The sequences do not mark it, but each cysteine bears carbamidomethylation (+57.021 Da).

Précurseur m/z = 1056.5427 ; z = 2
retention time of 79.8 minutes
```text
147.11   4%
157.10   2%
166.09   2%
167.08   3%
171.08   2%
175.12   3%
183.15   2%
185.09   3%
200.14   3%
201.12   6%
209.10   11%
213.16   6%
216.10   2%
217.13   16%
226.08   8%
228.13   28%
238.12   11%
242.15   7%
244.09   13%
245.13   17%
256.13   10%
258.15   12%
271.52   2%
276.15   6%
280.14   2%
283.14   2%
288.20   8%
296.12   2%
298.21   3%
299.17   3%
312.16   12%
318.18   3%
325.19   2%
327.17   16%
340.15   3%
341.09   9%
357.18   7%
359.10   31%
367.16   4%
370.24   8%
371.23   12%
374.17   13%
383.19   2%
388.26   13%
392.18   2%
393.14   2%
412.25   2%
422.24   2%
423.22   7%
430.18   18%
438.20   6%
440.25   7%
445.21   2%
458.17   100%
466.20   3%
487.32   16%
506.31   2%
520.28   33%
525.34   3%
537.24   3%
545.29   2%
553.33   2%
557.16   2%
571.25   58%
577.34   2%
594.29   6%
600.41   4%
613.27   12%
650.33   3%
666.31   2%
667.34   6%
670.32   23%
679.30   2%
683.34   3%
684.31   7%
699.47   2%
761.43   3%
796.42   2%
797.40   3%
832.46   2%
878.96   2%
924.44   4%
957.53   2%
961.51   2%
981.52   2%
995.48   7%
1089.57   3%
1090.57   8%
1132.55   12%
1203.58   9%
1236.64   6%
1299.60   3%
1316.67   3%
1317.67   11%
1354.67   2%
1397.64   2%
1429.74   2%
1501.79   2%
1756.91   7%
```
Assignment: INEPSAALLAHAEQFPFEK, probability 99%
Molecular formula: C97H146N24O29
Mass error: +1.0 ppm
Species: Saccharomyces cerevisiae
Observed mass: 2111.071 Da
Cleavage: one end was not made by the enzyme
Matched peaks:
m/z 147.11: y1
m/z 200.14: a2
m/z 228.13: b2
m/z 238.12: internal PSA-18
m/z 256.13: internal PSA
m/z 258.15: y2-18
m/z 276.15: y2
m/z 280.14: internal AHA
m/z 298.21: internal ALL
m/z 327.17: internal PSAA
m/z 340.15: b3-17
m/z 357.18: b3
m/z 374.17: internal PFE
m/z 423.22: y3
m/z 440.25: internal PSAAL
m/z 466.20: internal HAEQ
m/z 520.28: y4
m/z 553.33: internal PSAALL
m/z 594.29: b6-18
m/z 650.33: y5-17
m/z 666.31: b7-17
m/z 667.34: y5
m/z 683.34: b7
m/z 796.42: b8
m/z 924.44: y7
m/z 995.48: y8
m/z 1132.55: y9
m/z 1203.58: y10
m/z 1316.67: y11
m/z 1317.67: b13
m/z 1429.74: y12

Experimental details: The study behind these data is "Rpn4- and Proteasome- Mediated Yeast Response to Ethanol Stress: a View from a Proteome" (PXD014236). The sample originates from Saccharomyces cerevisiae. Enzyme: trypsin. Data were collected on Q Exactive HF.